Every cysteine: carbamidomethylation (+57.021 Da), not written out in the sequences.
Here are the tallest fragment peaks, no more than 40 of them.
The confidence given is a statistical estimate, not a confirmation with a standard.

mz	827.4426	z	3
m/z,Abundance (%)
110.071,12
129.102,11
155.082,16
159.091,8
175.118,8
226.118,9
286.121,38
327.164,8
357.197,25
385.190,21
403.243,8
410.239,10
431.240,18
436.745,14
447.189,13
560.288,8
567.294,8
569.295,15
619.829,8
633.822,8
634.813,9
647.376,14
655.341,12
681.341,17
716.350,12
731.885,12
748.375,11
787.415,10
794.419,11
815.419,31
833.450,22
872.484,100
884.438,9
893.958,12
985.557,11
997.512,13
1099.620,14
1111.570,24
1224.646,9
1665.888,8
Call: PGMVPPHVPPQMLNIPQTSLQAK
Match probability: 0.99
Matched intensity: 74%; Bond coverage: 11 of 22; Precursor neutral mass: 2479.306 Da
Peak annotations:
ion	m/z
imm H	110.071
y1-H2O	129.102
b2	155.082
internal PQ	226.118
b3	286.121
internal PQT	327.164
a4	357.197
b4	385.190
internal VPPH	431.240
y8²⁺	436.745
b11-H2O²⁺	560.288
internal PPQML	567.294
b11²⁺	569.295
b12²⁺	634.813
y6	647.376
internal PQTSLQ	655.341
internal PPQMLN	681.341
b7	716.350
b14²⁺	748.375
b8	815.419
y15²⁺	833.450
y8	872.484
y9	985.557
y10	1099.620
y15	1665.888

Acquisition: Recorded for this sample: run type: standard. The fragments were produced by HCD. The peptides are synthetic standards.